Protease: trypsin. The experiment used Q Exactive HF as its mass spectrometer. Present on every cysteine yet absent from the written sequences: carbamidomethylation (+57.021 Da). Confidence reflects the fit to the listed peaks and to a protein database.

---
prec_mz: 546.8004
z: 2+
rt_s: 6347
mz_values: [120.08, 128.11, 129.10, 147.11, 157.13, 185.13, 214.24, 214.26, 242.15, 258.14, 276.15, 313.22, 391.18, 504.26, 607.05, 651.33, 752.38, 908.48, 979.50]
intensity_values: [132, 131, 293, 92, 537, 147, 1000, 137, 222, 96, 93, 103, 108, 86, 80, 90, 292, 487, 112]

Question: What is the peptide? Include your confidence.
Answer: IAGVTFLDEK
Probability correct: 0.99

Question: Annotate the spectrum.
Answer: 157.13 (a2); 908.48 (y8); 129.10 (y1-H2O); 752.38 (y6); 242.15 (b3); 185.13 (b2); 120.08 (imm F); 979.50 (y9); 391.18 (y3); 258.14 (y2-H2O); 276.15 (y2); 147.11 (y1); 651.33 (y5); 504.26 (y4)

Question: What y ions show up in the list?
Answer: y1, y2, y3, y4, y5, y6, y8 and y9.

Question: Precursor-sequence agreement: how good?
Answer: Error 0.0 ppm vs. calculated m/z 546.8004.

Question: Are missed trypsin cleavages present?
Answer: No missed sites.

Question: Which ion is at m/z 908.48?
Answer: That's y8 at m/z 908.48, in other words the last 8 residues (GVTFLDEK), charge 1+.